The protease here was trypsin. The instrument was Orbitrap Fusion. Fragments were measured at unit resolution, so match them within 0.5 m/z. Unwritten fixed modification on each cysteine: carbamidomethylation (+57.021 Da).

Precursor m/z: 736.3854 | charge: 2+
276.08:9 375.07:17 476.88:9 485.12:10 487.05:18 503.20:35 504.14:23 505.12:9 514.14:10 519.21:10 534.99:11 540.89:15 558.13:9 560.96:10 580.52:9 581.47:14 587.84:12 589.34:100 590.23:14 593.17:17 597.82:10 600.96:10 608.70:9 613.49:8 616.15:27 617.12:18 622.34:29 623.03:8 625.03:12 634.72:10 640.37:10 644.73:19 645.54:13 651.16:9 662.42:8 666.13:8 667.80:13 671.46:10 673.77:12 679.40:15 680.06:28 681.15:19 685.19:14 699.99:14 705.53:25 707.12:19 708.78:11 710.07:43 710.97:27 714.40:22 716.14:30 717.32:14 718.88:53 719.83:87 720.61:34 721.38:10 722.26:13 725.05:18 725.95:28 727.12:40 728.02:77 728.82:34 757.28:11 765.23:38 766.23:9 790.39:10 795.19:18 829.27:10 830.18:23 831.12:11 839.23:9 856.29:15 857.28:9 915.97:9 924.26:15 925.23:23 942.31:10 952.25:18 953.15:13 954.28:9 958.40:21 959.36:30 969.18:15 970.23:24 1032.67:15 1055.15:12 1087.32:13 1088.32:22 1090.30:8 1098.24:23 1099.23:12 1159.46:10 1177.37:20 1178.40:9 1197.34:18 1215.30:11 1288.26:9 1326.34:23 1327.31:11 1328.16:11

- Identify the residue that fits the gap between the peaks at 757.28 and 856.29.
  The gap comes to 99.01. The residue that fits is valine (V), residue mass 99.07.

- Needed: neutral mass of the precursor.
  1470.756 Da, obtained as 2 × (m/z − 1.00728).

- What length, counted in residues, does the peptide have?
  Residue count: 13.

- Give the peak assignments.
  276.08 y2
375.07 y3
503.20 y4
514.14 b5
680.06 y12++
727.12 precursor-H2O++
757.28 b7
856.29 b8
857.28 b8 13C
958.40 y8

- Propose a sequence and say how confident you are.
  LAEAEENVIQVEK 99%

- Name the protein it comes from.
  RCK N-terminal domain-containing protein (KP509_31G038300, A0A8T2QZ52), residues 298 to 310.

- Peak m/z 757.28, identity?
  The peak at m/z 757.28 is assigned to b7, which represents the first 7 residues (LAEAEEN), charge 1+.

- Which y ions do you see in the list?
  y2, y3, y4, y8 and y12.

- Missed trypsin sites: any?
  There are none.